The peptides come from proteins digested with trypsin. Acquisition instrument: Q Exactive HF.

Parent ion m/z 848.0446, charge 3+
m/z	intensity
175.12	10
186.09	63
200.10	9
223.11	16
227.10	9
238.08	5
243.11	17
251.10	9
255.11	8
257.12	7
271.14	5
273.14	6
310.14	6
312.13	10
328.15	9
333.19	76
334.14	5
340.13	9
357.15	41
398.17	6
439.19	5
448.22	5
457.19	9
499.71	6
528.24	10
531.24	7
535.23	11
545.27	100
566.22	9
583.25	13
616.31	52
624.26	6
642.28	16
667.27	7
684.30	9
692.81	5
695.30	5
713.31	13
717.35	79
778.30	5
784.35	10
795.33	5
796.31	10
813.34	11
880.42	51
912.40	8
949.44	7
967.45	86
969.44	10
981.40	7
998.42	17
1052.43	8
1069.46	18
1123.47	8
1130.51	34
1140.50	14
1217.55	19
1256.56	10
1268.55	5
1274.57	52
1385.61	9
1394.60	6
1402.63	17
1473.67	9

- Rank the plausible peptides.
  NAGNPETEGQAAQGSYSYTAPDGTR
Estimated probability: 99%

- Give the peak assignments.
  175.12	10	y1
186.09	63	b2
200.10	9	internal-QA
223.11	16	internal-SY-CO
227.10	9	internal-PE
238.08	5	?
243.11	17	b3
251.10	9	internal-SY
255.11	8	?
257.12	7	internal-GQA
271.14	5	internal-QAA
273.14	6	?
310.14	6	internal-PET-H2O
312.13	10	?
328.15	9	internal-PET
333.19	76	y3
334.14	5	?
340.13	9	b4-NH3
357.15	41	b4
398.17	6	internal-GNPE
439.19	5	?
448.22	5	y4
457.19	9	internal-PETE
499.71	6	?
528.24	10	y5-NH3
531.24	7	?
535.23	11	?
545.27	100	y5
566.22	9	b6-NH3
583.25	13	b6
616.31	52	y6
624.26	6	?
642.28	16	internal-PETEGQ
667.27	7	b7-NH3
684.30	9	b7
692.81	5	y13-H2O++
695.30	5	?
713.31	13	?
717.35	79	y7
778.30	5	?
784.35	10	?
795.33	5	b8-H2O
796.31	10	b8-NH3
813.34	11	b8
880.42	51	y8
912.40	8	?
949.44	7	y9-H2O
967.45	86	y9
969.44	10	?
981.40	7	b10-NH3
998.42	17	b10
1052.43	8	b11-NH3
1069.46	18	b11
1123.47	8	b12-NH3
1130.51	34	y10
1140.50	14	b12
1217.55	19	y11
1256.56	10	y12-H2O
1268.55	5	b13
1274.57	52	y12
1385.61	9	?
1394.60	6	b15-H2O
1402.63	17	y13
1473.67	9	y14

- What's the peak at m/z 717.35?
  m/z 717.35, ion y7, the last 7 residues (TAPDGTR), charge 1+.

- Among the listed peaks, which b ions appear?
  b2, b3, b4, b6, b7, b8, b10, b11, b12 and b13.